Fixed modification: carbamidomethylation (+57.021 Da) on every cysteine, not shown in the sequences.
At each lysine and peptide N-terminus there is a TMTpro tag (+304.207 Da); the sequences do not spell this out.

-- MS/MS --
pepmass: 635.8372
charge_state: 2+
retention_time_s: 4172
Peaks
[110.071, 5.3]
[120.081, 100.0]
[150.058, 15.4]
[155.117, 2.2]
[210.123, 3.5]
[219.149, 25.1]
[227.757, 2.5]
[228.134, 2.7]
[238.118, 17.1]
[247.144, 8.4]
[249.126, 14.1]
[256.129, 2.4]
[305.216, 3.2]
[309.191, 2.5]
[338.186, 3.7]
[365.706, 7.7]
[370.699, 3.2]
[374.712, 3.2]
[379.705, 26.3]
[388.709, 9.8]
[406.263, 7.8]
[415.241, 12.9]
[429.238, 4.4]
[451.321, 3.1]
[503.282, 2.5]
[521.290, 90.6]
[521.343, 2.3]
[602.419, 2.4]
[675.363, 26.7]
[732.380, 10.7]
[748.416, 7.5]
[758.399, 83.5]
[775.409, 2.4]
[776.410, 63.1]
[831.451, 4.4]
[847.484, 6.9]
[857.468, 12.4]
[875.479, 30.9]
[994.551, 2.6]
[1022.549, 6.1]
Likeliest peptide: TDPGTVFVM
P(correct): 99%
Calculated mass: 1269.6600 Da
Mass error: -0.1 ppm
Intensity explained: 84%
Cleavages seen: 7 of 8
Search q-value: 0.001
Protein match: Large ribosomal subunit protein mL39 (MRPL39, Q9NYK5)
Protein positions: 73-81
Species: Homo sapiens
Measured neutral mass: 1269.660 Da
Peptide ends: one end was not made by the enzyme
Order taken from the database: P3-G4
Labelled peaks:
y1 +M: 150.06
y2 +V: 249.13
b1 +T: 406.26
b2 +D: 521.29
b4 +PG: 675.36
b5 +T: 776.41
b6 +V: 875.48
b7 +F: 1022.55
y7-H2O: 732.38
b2-H2O: 503.28
b5-H2O: 758.40
b6-H2O: 857.47
a5: 748.42
a6: 847.48
a7: 994.55
internal VF-CO: 219.15
internal PGT-H2O: 238.12
internal VF: 247.14
internal PGT: 256.13
immonium F: 120.08
whole tag: 305.22

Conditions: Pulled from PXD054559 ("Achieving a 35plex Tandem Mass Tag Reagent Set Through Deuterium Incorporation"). Sampled organism(s): Homo sapiens. Sample details: material: cells. Proteolysis was carried out with trypsin. The fragmentation method was HCD.